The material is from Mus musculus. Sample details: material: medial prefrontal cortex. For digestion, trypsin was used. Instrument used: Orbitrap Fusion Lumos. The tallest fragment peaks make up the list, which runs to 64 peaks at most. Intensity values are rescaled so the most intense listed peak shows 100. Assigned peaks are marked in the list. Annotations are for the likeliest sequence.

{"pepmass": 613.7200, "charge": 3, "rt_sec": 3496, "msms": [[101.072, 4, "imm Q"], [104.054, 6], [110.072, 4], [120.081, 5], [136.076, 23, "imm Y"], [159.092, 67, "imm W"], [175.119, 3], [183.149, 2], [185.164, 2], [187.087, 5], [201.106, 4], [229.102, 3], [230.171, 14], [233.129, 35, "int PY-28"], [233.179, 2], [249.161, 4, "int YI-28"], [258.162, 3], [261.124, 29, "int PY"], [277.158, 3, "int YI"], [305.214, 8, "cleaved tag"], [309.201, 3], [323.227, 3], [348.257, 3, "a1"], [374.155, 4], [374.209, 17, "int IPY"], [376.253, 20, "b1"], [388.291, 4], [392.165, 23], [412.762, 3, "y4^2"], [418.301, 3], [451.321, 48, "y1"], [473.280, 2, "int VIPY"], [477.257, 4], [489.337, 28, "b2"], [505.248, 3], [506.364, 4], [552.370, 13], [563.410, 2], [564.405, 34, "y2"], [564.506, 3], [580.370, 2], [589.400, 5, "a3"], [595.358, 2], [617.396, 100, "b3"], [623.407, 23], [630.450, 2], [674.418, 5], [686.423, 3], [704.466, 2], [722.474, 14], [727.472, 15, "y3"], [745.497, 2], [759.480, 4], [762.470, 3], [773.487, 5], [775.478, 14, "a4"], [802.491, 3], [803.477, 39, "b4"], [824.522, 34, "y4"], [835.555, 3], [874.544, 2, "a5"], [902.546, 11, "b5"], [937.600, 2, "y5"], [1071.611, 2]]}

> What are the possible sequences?
- [TMTpro]-ALQWVIPYIK[TMTpro] (confident)

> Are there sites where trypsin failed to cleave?
None were missed.